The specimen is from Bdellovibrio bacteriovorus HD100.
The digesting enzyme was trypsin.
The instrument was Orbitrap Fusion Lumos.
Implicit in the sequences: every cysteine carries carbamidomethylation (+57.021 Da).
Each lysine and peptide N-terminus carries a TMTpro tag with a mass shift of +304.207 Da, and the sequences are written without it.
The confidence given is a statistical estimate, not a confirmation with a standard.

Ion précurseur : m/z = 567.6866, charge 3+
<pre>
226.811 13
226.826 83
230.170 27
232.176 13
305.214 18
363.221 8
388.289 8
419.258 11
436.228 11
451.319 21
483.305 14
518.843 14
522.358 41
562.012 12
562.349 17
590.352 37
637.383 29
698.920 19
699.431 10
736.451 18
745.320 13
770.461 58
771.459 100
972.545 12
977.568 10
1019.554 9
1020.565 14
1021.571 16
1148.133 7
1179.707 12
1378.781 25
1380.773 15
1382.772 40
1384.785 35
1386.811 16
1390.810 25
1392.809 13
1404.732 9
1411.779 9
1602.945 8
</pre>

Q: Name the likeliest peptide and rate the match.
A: NKNVDAK [confident, 99%]

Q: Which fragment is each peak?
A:
451.32: y1
522.36: y2
637.38: y3
736.45: y4
419.26: b1
483.31: b3^2+
1179.71: b5
590.35: b5^2+
562.01: precursor-NH3^3+
305.21: whole tag
562.35: precursor-NH3^3+ isotope

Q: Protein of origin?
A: Dienelactone hydrolase family protein (Bd0982, Q6MP81), residues 126 to 132.

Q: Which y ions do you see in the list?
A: y1, y2, y3 and y4.